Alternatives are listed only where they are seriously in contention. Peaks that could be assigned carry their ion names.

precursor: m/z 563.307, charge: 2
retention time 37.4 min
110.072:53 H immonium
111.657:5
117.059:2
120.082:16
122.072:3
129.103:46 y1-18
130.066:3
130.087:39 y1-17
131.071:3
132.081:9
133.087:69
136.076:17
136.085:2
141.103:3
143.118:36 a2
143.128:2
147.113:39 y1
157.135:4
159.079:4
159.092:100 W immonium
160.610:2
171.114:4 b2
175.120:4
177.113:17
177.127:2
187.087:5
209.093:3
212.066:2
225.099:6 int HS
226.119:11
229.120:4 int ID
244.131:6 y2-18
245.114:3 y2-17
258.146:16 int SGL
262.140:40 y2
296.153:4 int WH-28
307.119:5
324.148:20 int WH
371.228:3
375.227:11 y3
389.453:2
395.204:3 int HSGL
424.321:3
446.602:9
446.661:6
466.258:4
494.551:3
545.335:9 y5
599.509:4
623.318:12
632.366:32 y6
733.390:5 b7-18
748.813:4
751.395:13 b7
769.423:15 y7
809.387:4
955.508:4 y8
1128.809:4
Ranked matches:
#1 GLWHSGLIDK 99%
Chemical formula: C52H80N14O14
Protein match: Torsin-1B (TOR1B, O14657)
Protein positions: 258-267
Organism: Homo sapiens
Observed mass: 1124.599 Da

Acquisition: Source species: Homo sapiens. The experiment used HCD for fragmentation.